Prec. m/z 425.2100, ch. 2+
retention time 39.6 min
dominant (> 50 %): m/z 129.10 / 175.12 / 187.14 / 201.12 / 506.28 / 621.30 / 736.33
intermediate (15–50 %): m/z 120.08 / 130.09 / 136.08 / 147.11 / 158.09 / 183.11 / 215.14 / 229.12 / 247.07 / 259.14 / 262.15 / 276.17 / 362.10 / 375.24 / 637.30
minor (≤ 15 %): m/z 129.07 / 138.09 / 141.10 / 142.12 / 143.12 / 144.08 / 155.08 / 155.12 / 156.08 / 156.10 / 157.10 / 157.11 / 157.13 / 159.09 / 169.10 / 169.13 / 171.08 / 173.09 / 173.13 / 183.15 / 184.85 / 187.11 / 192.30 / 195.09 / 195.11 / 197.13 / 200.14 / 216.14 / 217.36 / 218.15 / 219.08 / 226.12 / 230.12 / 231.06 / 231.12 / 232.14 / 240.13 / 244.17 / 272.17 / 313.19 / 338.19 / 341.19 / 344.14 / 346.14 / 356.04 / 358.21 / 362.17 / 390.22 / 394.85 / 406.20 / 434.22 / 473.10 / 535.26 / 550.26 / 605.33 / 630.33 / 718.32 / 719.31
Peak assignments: y1 (175.12), y2 (276.17), y3 (375.24), y4 (506.28), y5 (621.30), y6 (736.33), b2 (229.12), b3 (344.14), y1-H2O (157.11), y1-NH3 (158.09), y2-NH3 (259.14), y3-NH3 (358.21), y6-H2O (718.32), a2 (201.12), int DM-CO (219.08), int DD (231.06), int MV (231.12), int DM (247.07), int DMV (346.14), int DDM (362.10)
Plausible peptides:
#1 LDDMVTR, probability 0.99
Calculated mass: 848.4062 Da
Bond coverage: 6 of 6
Precursor neutral mass: 848.405 Da
Residues whose order the peaks leave open: none

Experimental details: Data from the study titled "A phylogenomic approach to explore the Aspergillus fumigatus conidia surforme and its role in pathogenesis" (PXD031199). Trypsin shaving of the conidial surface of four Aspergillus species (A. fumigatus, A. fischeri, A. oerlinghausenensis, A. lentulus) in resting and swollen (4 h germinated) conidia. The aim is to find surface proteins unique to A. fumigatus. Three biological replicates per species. Experimental condition: material: conidial surface peptides (trypsin shaving); medium: potato dextrose agar. Digest: trypsin. Data acquired on Q Exactive HF.